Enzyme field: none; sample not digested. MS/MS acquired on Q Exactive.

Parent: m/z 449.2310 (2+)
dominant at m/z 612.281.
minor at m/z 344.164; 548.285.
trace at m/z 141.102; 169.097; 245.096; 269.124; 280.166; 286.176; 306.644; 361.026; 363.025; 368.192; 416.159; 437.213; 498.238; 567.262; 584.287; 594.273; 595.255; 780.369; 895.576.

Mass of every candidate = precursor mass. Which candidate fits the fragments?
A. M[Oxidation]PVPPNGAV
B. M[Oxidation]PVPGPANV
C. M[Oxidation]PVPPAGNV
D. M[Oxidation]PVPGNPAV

D fits best. Count of matched b and y ions: 3 for A, 4 for B, 3 for C and 6 for D.

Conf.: 99%
Fragment matches: internal PA-CO 141.102, internal PA 169.097, b2 245.096, internal PGN 269.124, b3-CH4SO 280.166, y3 286.176, b3 344.164, internal VPGN 368.192, internal PGNPA 437.213, b5 498.238, b6-CH4SO 548.285, a6 584.287, b6-H2O 594.273, b6-NH3 595.255, b6 612.281, b8 780.369